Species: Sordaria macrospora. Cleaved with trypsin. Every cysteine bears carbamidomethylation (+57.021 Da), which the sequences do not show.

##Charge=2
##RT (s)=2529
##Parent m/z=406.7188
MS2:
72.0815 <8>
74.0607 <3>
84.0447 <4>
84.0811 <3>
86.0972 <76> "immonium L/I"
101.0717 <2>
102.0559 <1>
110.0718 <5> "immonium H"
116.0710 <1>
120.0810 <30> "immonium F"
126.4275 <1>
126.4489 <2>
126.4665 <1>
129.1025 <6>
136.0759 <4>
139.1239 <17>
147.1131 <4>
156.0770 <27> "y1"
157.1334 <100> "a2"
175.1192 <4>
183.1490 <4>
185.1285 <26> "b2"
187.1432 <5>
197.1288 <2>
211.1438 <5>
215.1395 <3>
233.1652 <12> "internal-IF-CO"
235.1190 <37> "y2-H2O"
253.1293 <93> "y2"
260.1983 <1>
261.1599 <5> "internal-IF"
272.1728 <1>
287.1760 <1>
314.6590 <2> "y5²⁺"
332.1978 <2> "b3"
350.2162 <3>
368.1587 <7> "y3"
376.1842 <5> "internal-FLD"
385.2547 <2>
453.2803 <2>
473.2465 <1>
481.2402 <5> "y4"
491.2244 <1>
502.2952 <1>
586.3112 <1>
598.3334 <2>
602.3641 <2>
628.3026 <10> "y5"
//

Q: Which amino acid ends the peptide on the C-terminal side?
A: Histidine [H].

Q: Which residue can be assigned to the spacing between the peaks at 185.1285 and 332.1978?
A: The separation is 147.0693, consistent with phenylalanine (F) at residue mass 147.0684.

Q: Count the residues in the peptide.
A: It contains 7 residues.

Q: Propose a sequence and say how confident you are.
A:
1. AIFLDPH (0.95)

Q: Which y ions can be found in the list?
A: y1, y2, y3, y4 and y5.